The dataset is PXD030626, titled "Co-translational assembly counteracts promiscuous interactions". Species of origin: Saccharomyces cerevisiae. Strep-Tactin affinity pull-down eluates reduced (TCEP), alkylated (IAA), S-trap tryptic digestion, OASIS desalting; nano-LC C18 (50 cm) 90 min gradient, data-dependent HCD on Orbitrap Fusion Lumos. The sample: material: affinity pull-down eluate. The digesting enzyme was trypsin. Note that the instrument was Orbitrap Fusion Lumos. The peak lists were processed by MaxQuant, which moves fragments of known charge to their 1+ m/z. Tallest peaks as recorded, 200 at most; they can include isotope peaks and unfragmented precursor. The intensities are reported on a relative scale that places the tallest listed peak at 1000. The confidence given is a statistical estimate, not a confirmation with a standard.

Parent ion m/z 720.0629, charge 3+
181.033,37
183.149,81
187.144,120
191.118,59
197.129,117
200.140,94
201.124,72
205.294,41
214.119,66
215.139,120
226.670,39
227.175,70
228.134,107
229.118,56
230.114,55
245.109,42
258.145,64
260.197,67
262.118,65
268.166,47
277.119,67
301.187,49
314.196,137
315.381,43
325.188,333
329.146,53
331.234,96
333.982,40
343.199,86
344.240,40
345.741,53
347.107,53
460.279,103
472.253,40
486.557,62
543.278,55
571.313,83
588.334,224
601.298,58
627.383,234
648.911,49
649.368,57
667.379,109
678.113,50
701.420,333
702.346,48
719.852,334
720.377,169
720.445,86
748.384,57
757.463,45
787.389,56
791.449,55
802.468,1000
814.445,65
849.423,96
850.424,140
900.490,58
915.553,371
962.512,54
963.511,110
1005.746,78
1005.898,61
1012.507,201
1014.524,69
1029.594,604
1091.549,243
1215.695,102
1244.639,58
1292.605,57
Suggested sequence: LTQPINFESVNITLQEALK
Posterior probability: 0.99
Alternatives: none
Molecular formula: C97H160N24O31
Monoisotopic mass: 2157.1681 Da
Error: -0.6 ppm
Intensity explained: 59%
Bond coverage: 13 of 18
Protein: Ubiquitin carboxyl-terminal hydrolase 15 (UBP15, P50101)
Position in protein: 663-681
Order not shown by the fragments: L1-T2, P4-N6, S9-V10, L18-K19
Peak identities:
802.468: y7
1029.594: y9
915.553: y8
325.188: b3-H2O
701.420: y6
588.334: y5
1012.507: b9-H2O
187.144: a2
215.139: b2
197.129: b2-H2O
667.379: b6
228.134: int(IN)
460.279: y4
1215.695: y11
331.234: y3
200.140: int(IN-CO)
343.199: b3
571.313: y5-NH3
260.197: y2
277.119: int(FE)
214.119: int(VN)
262.118: int(NF)
814.445: b7
601.298: int(PINFE)
649.368: b6-H2O
230.114: int(TQ)
329.146: int(QEA)
472.253: int(PINF)